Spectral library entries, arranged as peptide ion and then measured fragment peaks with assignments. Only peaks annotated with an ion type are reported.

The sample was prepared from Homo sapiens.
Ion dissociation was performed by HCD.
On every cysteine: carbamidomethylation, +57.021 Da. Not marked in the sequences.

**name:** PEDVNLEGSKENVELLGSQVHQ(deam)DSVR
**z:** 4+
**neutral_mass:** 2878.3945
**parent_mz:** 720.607
• 110.072=0.132 H immonium
• 175.120=0.209 y1
• 199.108=0.633 a2
• 227.103=0.560 b2
• 329.146=0.141 internal DVN
• 342.130=0.952 b3
• 361.220=0.452 y3
• 371.679=0.441 y6(2+)
• 413.205=0.301 a4
• 421.215=0.135 y7(2+)
• 441.200=0.440 b4
• 476.247=0.315 y4
• 528.762=0.190 y9(2+)
• 538.213=0.198 b5-NH3
• 555.240=0.202 b5
• 557.272=0.701 y10(2+)
• 599.787=0.127 b11(2+)
• 600.291=0.127 b11(2+) isotope
• 604.310=0.171 y16(3+)
• 605.293=0.497 y5
• 613.814=0.549 y11(2+)
• 668.326=0.251 b6
• 670.355=0.419 y12(2+)
• 695.020=0.289 y19(3+)
• 716.108=0.174 prec-H2O(4+)
• 716.355=0.373 prec-NH3(4+)
• 716.603=0.467 prec-NH3(4+) isotope
• 725.873=0.215 y13-H2O(2+)
• 734.877=0.432 y13(2+)
• 738.032=0.279 y20(3+)
• 742.350=1.000 y6
• 770.861=0.200 b14(2+)
• 775.731=0.273 y21(3+)
• 784.414=0.189 y14(2+)
• 797.363=0.197 b7
• 813.748=0.392 y22(3+)
• 827.401=0.170 b15(2+)
• 841.424=0.719 y7
• 885.110=0.598 y24(3+)
• 928.127=0.408 y25(3+)
• 969.480=0.159 y8
• 1042.029=0.232 y19(2+)
• 1056.521=0.166 y9
• 1106.545=0.201 y20(2+)
• 1113.532=0.748 y10
• 1226.627=0.266 y11
END
How sure: 0.95
Other possibilities: PEDVNLEGSKENVELLGSQ(deam)VHQDSVR 0.05